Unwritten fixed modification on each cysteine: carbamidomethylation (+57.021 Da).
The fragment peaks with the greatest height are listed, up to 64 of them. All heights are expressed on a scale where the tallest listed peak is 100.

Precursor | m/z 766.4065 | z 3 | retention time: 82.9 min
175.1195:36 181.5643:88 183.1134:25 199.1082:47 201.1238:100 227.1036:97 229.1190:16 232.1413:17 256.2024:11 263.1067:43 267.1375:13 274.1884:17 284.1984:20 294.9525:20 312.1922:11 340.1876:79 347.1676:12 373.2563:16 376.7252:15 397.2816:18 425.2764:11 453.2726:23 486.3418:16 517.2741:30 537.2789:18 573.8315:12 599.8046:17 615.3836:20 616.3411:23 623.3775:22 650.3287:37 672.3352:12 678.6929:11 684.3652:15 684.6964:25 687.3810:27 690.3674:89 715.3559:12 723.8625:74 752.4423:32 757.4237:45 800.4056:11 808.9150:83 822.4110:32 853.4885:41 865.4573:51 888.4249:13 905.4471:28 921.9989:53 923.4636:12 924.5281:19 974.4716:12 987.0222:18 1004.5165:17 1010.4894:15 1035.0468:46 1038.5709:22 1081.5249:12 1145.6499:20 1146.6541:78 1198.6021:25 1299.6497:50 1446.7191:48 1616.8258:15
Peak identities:
175.1195	y1
199.1082	int. PE-CO
201.1238	a2
227.1036	int. PE
229.1190	b2
256.2024	int. LK[Acetyl]-CO
274.1884	y2
284.1984	int. LK[Acetyl]
340.1876	int. PEL
373.2563	y3
376.7252	y6++
397.2816	int. LLK[Acetyl]
453.2726	int. PELL
486.3418	y4
599.8046	y10++
615.3836	y5
623.3775	int. PELLK[Acetyl]
650.3287	y11++
690.3674	y17+++
715.3559	y12-NH3++
723.8625	y12++
752.4423	y6
800.4056	y13-NH3++
808.9150	y13++
853.4885	y7
865.4573	y14++
921.9989	y15++
924.5281	y8
1035.0468	y17++
1038.5709	y9
1198.6021	y10
1299.6497	y11
1446.7191	y12
1616.8258	y13
Plausible peptides:
* EVPELLK[Acetyl]FTCNATHELVVR (near certain)
Formula: C102H165N27O31S
Mass error: +4.0 ppm
Share of listed intensity explained: 64%
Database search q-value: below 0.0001
Source protein: V-type proton ATPase catalytic subunit A (VMA1, P17255)
Residues: 349-367
Species: Saccharomyces cerevisiae
Neutral mass: 2296.198 Da
Probably co-isolated: LAGADPFLGVEM[Oxidation]ASTGEVASFGR, 3+, precursor 766.71. Ions: y2 232.1413, y5 537.2789, b7 672.3352, y8 822.4110, y9 923.4636, y10 1010.4894, y11 1081.5249

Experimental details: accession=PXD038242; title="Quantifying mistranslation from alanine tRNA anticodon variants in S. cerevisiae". Material from Saccharomyces cerevisiae was analysed. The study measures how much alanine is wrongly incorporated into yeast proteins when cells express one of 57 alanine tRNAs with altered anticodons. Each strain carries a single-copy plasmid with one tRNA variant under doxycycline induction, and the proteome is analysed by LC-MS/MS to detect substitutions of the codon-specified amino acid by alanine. Conditions of this sample: material: cells; medium: medium lacking leucine and uracil. The proteins were cleaved with trypsin. Acquisition: HCD on Orbitrap Eclipse.